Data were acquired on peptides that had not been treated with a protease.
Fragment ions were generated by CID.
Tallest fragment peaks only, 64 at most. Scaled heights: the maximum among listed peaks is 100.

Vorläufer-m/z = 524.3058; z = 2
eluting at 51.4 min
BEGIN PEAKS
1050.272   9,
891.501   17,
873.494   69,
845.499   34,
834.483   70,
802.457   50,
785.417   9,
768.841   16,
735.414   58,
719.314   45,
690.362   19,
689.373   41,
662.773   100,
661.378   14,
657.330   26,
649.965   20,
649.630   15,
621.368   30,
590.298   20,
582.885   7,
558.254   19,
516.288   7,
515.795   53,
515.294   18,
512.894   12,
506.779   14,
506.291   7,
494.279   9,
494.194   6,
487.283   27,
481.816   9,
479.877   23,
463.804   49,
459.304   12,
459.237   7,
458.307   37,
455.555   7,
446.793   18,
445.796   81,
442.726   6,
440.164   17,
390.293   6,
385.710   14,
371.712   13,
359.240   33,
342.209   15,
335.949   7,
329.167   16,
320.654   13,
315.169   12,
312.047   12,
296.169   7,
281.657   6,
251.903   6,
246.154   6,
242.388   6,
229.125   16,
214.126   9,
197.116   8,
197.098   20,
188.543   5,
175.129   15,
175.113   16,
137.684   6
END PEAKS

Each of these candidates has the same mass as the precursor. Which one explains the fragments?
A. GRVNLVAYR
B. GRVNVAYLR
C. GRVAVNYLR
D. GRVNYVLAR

Answer: D

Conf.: firm
Ions assigned:
246.154  y2 +AR
359.240  y3 +L
458.307  y4 +V
621.368  y5 +Y
735.414  y6 +N
834.483  y7 +V
590.298  b5
689.373  b6 +V
802.457  b7 +L
873.494  b8 +A
342.209  y3-NH3
487.283  y8-NH3²⁺
296.169  b3-NH3
661.378  a6
845.499  a8
515.795  p-NH3²⁺